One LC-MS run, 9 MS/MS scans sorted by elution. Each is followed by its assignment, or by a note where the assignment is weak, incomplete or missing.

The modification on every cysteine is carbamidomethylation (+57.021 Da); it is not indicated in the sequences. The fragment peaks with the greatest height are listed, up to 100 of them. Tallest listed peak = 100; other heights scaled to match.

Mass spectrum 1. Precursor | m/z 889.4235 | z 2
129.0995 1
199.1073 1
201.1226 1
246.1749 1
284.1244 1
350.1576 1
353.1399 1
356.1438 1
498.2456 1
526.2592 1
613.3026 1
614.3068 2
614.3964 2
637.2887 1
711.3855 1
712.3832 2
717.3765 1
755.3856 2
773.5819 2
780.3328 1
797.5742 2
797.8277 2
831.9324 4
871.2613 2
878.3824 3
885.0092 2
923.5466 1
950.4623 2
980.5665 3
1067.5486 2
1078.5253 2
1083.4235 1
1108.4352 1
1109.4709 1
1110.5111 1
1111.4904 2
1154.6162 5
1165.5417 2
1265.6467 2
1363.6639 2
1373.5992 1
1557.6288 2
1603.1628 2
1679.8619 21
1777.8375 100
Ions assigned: precursor (1777.84), y12-H3PO4 (1154.62), y10-H3PO4 (980.57), y6-H3PO4 (614.40), y15-H3PO4^2+ (755.39), y8 (950.46), y10 (1078.53), b12 (1165.54), y9-H3PO4 (923.55), b5 (526.26), y5 (613.30)
Sequences that fit:
- LGPEESSGATHVST[Phospho]VVK (medium)
- LGPEESSGATHVS[Phospho]TVVK (very low)
Localization is not certain.
Observed mass: 1776.832 Da

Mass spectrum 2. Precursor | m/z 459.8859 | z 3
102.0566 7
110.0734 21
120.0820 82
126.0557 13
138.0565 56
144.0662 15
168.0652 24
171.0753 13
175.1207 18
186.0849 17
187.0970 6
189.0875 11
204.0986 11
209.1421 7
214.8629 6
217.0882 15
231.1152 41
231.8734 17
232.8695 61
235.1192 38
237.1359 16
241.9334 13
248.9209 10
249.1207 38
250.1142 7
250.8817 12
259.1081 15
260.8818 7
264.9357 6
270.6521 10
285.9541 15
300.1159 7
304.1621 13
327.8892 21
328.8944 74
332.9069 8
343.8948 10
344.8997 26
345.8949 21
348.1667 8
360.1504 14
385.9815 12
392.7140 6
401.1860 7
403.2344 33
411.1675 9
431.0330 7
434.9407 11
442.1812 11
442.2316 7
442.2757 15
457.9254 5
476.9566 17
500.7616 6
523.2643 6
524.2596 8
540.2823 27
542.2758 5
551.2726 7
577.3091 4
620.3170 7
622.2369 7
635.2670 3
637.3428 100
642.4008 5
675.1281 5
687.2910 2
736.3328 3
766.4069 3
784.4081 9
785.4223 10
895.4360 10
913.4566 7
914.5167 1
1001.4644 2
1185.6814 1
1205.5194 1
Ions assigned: y5 (637.34), Imm-F (120.08), a2 (249.12), y3 (403.23), y4 (540.28), Imm-H (110.07), y1 (175.12), b2-H2O (259.11), b3-H2O (360.15), y2 (304.16), y7-H2O (895.44), y4^2+ (270.65), y6 (784.41), a1 (102.06), y9^2+ (551.27), y5-NH3 (620.32), y7 (913.46), y6^2+ (392.71), y4-NH3 (523.26), y6-H2O (766.41)
Sequences that fit:
- EFTSEFPHVER (high)
Calculated mass: 1376.6361 Da
Matched intensity: 36%
Observed mass: 1376.636 Da

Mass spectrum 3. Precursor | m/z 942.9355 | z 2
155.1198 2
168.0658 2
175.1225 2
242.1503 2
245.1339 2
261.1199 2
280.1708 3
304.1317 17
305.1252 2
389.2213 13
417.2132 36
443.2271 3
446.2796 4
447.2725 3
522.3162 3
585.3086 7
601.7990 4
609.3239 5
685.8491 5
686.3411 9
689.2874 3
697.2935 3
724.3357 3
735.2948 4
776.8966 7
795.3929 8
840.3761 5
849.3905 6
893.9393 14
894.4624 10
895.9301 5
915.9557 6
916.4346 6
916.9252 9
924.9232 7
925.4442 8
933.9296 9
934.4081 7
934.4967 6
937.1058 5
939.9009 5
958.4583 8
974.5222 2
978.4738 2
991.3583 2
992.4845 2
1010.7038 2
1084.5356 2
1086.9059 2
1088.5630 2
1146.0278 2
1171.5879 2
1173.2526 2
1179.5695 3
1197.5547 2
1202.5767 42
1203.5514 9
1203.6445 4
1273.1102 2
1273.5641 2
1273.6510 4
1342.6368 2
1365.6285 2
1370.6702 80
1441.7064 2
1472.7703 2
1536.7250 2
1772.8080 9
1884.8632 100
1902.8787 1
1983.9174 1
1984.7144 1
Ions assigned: y12 (1370.67), y10 (1202.58), b4-H3PO4 (417.21), b3-H3PO4 (304.13), precursor-H3PO4^2+ (893.94), precursor-H2O^2+ (933.93), y7 (795.39), y8 (958.46), b6-H3PO4 (585.31), y14-H3PO4^2+ (776.90), precursor-NH3^2+ (934.41), y12^2+ (685.85), y5 (609.32), y10^2+ (601.80), b9-H3PO4 (992.48)
Sequences that fit:
- SFS[Phospho]LPAPFYGESSLFR (low)
- S[Phospho]FSLPAPFYGESSLFR (very low)
Localization is not certain.
Observed mass: 1883.856 Da

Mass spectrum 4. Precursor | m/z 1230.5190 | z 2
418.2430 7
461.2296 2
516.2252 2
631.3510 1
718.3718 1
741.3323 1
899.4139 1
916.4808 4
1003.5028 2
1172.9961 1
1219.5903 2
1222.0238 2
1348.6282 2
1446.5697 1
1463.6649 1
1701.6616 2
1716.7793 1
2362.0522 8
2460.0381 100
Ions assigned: precursor (2460.04), y9 (916.48), y13 (1348.63), y16 (1701.66), y12 (1219.59), y10 (1003.50), precursor-NH3^2+ (1222.02), y4 (461.23), b8-H2O (741.33), y14 (1463.66), y17-H3PO4 (1716.78), y6 (631.35), b10-H3PO4 (899.41), y7 (718.37), b15-H3PO4 (1446.57)
Sequences that fit:
- GSGEDSLLS[Phospho]ADESESPTSGLNAEK (low)
- GSGEDS[Phospho]LLSADESESPTSGLNAEK (very low)
- GS[Phospho]GEDSLLSADESESPTSGLNAEK (very low)
Localization is not certain.
Observed mass: 2459.023 Da

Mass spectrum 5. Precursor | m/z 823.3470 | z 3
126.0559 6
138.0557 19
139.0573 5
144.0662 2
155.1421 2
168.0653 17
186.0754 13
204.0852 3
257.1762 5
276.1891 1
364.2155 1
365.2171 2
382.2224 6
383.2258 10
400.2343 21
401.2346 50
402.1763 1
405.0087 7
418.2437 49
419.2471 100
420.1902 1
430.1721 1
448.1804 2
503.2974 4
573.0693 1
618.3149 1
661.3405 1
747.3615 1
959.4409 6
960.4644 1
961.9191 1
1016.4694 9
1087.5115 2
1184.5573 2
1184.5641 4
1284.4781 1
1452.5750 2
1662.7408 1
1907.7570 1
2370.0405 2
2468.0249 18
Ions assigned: precursor (2468.02), y9 (1016.47), y8 (959.44), y4 (503.30), b5 (448.18), y10 (1087.51), y11 (1184.56), b14 (1452.58), y17 (1907.76), y6 (747.36), y16-H3PO4 (1662.74), b12 (1284.48), a5 (420.19), b5-H2O (430.17), y5 (618.31)
Sequences that fit:
- ADGGFIM[Oxidation]SAS[Phospho]HNPAGPDEDWGIK (low)
- ADGGFIM[Oxidation]S[Phospho]ASHNPAGPDEDWGIK (very low)
Localization is not certain.
Observed mass: 2467.019 Da

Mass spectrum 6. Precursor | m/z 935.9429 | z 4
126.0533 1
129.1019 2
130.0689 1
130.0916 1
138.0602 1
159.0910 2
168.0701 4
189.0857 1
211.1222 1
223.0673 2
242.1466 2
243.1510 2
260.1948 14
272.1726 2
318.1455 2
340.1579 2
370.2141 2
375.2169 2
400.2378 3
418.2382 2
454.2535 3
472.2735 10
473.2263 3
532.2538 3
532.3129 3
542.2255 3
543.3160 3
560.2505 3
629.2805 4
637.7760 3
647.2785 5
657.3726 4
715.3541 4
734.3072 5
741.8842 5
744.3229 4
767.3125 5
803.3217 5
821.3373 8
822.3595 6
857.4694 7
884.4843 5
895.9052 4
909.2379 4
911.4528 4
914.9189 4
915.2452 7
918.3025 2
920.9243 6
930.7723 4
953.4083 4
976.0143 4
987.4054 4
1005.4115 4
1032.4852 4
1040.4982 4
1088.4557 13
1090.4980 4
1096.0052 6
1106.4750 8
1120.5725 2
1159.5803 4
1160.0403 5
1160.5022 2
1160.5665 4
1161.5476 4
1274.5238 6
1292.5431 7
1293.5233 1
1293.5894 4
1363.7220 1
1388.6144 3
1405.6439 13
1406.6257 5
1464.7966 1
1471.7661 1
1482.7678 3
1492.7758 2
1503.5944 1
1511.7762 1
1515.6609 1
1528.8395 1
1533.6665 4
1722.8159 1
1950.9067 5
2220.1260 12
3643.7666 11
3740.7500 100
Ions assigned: precursor (3740.75), y2 (260.19), b11-H2O (1088.46), b13 (1405.64), y4 (472.27), b8 (821.34), b11 (1106.48), b12 (1292.54), y8 (857.47), b12-H2O (1274.52), y19-NH3^2+ (1096.01), b6 (647.28), b8-H2O (803.32), b7 (734.31), y20-NH3^2+ (1160.04), y18^2+ (1040.50), b10-H2O (987.41), b14 (1533.67), b16^2+ (895.91), precursor-H3PO4^4+ (911.45), b10 (1005.41), b29^3+ (1090.50), b12-H2O^2+ (637.78), b5-H2O (542.23), y5 (543.32), b5 (560.25), y13 (1482.77), y1-H2O (129.10), Imm-W (159.09), b3-H2O (318.15), y3 (375.22), b2 (189.09), y13-H2O (1464.80), b14-H2O (1515.66)
Sequences that fit:
- TSFSHSSSPSTWLQQETSIS[Phospho]PKREDTVNAPDLK (low)
- TSFSHSSSPSTWLQQETS[Phospho]ISPKREDTVNAPDLK (very low)
- TSFSHSSSPSTWLQQET[Phospho]SISPKREDTVNAPDLK (very low)
Localization is not certain.
Observed mass: 3739.742 Da

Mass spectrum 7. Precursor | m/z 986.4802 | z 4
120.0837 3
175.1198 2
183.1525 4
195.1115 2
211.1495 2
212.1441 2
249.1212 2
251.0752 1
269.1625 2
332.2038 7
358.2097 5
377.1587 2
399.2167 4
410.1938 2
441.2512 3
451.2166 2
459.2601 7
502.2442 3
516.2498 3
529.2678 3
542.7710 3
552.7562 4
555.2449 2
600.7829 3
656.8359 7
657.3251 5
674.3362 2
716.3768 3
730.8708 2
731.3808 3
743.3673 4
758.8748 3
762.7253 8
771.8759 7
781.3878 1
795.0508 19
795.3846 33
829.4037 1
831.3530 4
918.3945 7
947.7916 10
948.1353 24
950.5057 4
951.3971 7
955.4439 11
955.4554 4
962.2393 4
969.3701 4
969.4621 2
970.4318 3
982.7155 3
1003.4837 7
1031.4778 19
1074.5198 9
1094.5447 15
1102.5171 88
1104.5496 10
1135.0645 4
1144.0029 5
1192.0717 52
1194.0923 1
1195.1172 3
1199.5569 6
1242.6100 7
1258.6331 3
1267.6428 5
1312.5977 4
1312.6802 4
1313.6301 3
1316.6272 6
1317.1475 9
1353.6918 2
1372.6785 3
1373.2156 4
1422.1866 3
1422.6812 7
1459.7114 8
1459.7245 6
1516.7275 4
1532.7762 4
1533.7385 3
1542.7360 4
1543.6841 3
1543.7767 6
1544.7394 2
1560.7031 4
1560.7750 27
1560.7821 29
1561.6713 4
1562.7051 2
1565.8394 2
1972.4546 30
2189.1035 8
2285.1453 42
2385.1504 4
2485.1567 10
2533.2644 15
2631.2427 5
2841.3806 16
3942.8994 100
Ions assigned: precursor (3942.90), b10 (1102.52), y23^2+ (1192.07), y23-H3PO4 (2285.15), y23^3+ 13C (795.38), b14 (1560.78), y23^3+ (795.05), b9 (1031.48), y27 (2841.38), y25-H3PO4 (2533.26), y22-H3PO4^2+ (1094.54), y27^3+ (947.79), a10 (1074.52), a9 (1003.48), internal PIFT (459.26), b12^2+ (656.84), y15-H3PO4 (1422.68), b14-H2O^2+ (771.88), y24^2+ (1242.61), b8 (918.39), b11 (1199.56), b13 (1459.72), y25 (2631.24), b7 (831.35), y7-H3PO4 (743.37), b14-H2O (1542.74), y3 (399.22), a14 (1532.78), b9^2+ (516.25), y11-H3PO4^2+ (542.77), y26^2+ (1372.68), Imm-F (120.08), internal PP (195.11), y1 (175.12), b15^2+ (829.40)
Sequences that fit:
- FPGRDEESLAPIFTPPQSVTRPSPPGNGGIAGS[Phospho]FHSR (medium)
- FPGRDEESLAPIFTPPQSVTRPSPPGNGGIAGSFHS[Phospho]R (very low)
Localization is not certain.
Observed mass: 3941.892 Da

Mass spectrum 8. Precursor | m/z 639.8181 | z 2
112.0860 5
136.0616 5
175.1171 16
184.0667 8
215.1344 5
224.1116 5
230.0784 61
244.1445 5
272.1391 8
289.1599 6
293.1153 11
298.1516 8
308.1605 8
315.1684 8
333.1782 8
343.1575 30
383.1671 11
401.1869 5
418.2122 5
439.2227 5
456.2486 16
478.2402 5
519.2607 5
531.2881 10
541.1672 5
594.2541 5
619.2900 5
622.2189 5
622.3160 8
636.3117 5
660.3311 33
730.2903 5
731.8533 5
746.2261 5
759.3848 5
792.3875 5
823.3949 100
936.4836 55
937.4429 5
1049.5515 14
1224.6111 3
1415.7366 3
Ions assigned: y6 (823.39), b2 (230.08), y7 (936.48), y5 (660.33), b3 (343.16), b4 (456.25), y1 (175.12), y8 (1049.55), internal YE (293.12), y4 (531.29), y2-NH3 (272.14), a3 (315.17), y2 (289.16), y3 (418.21), Imm-R-NH3 (112.09), b4-NH3 (439.22)
Sequences that fit:
- DNLLYELENR (high)
Calculated mass: 1277.6252 Da
Matched intensity: 71%
Observed mass: 1277.622 Da

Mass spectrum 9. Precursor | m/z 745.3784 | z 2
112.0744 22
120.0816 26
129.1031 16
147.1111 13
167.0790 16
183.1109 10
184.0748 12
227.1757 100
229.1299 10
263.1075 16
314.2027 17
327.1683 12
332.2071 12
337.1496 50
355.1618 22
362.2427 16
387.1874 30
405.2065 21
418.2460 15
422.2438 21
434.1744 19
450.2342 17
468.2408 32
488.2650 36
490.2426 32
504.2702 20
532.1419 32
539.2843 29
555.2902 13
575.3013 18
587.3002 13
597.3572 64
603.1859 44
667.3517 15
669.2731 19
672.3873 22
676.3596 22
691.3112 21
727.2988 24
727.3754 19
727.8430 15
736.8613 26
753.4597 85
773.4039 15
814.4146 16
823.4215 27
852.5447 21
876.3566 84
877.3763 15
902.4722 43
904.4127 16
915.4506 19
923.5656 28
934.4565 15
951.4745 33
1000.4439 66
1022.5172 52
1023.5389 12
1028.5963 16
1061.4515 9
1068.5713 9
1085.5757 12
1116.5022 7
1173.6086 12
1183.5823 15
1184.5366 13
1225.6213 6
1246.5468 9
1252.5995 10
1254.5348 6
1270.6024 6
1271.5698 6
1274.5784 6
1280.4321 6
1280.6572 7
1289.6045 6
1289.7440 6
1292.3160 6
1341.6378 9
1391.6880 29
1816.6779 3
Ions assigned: y9 (1022.52), b4-H2O (337.15), y8 (951.47), b5 (468.24), y3-H2O (387.19), b6 (539.28), y7 (823.42), precursor-NH3^2+ (736.86), Imm-F (120.08), b4 (355.16), y6 (676.36), y4 (504.27), b9 (915.45), y5 (575.30), b5-H2O (450.23), y1-H2O (129.10), b8 (814.41), b7 (667.35), y8-NH3 (934.46), y1 (147.11), a4 (327.17), b11 (1085.58), a2 (183.11)
Sequences that fit:
- [Gln->pyro-Glu]-QVGSLAQFTAVEEK (high)
Calculated mass: 1488.7460 Da
Matched intensity: 30%
Observed mass: 1488.742 Da

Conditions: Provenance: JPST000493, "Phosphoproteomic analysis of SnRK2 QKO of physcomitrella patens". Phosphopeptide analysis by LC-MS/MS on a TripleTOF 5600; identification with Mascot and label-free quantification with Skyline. Sample conditions: organism: Physcomitrella patens. Digestion protease: trypsin. Instrument = TripleTOF 5600.